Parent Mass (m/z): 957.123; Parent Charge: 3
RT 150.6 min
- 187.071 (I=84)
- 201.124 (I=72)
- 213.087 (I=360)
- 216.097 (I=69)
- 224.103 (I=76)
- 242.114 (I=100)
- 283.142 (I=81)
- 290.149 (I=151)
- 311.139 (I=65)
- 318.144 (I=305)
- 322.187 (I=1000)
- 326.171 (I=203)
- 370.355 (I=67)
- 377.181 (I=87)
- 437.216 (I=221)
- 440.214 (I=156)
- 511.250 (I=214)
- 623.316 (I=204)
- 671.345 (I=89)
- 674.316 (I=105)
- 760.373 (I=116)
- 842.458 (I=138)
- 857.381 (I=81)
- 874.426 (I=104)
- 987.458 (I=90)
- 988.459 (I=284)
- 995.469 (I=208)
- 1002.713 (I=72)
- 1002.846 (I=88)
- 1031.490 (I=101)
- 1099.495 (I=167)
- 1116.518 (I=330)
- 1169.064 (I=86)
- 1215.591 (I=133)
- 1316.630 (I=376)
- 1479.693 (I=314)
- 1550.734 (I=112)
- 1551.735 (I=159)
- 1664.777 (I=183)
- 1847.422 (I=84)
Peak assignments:
y2 +FR	322.187
y3 +D	437.216
y5 +SV	623.316
y6 +H	760.373
y7 +N	874.426
y8 +N	988.459
y9 +Q	1116.518
y10 +V	1215.591
y11 +T	1316.630
y12 +Y	1479.693
y13 +A	1550.734
y14 +N	1664.777
y17 2+ +PDL	995.469
y20 2+ +FSL	1169.064
b3 +AGS	216.097
y7-NH3	857.381
y9-NH3	1099.495
internal SL	201.124
internal PD	213.087
internal GSP-H2O	224.103
internal GSP	242.114
internal YF-CO	283.142
internal YF	311.139
internal PGY	318.144
internal LPD	326.171
internal PDLN	440.214
internal PDLNA	511.250
internal PDLNAY	674.316
y13 isotope	1551.735
What it could be:
  AGSPGYFSLPDLNAYTVQNNHSVDFR: almost certain, 99%
Elemental formula: C128H185N35O41
Monoisotopic mass: 2868.3467 Da
Share of listed intensity explained: 85%
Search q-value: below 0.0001
Protein: TonB-dependent receptor-related protein (CT0935, Q8KDV9)
Stretches of unproven order: A1-S3, P4-Y6, F7-L9, P10-L12, S22-V23, F25-R26

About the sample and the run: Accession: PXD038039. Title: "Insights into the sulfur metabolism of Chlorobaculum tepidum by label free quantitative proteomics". Biological source: Chlorobaculum tepidum TLS. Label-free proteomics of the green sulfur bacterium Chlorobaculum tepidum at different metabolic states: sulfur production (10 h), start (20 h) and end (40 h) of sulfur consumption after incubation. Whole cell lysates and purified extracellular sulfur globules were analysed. Conditions of this sample: material: whole cell lysate; time: 20 hours post incubation. Peptides were produced with trypsin as the protease. Fragment ions were generated by HCD.